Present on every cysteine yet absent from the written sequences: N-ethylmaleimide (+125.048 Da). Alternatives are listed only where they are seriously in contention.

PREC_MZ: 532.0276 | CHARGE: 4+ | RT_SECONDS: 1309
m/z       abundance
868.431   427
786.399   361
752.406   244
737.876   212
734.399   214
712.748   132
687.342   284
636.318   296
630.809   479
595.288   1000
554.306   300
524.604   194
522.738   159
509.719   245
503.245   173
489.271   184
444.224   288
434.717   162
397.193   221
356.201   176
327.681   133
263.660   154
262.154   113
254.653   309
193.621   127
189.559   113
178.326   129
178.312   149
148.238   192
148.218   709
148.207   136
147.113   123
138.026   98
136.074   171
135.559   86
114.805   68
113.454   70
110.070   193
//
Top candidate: ARQPTPTLAPSHPVSHGESR (0.90)
Monoisotopic mass: 2124.0824 Da
Intensity explained: 54%
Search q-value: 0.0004
Neutral mass: 2124.081 Da
Residues the ladder does not order: A1-Q3, P4-T5, P10-S11, P13-E18, S19-R20
Peaks accounted for:
mz,ion
110.070,H immonium
262.154,y2
356.201,b3
397.193,y11 3+
434.717,y8 2+
503.245,y9 2+
524.604,y15 3+
554.306,b5
595.288,y11 2+
630.809,y12 2+
687.342,y13 2+
734.399,b7-H2O
737.876,y14 2+
752.406,b7
786.399,y15 2+
868.431,y8

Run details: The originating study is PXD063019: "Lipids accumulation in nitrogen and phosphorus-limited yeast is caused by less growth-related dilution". The study's record names Yarrowia lipolytica and Rhodotorula toruloides. Recorded for this sample: strain: IFO0880; material: cells; method: label-free data-dependent acquisition, Orbitrap Fusion Lumos. The proteins had been digested by trypsin. Fragmentation was carried out by HCD.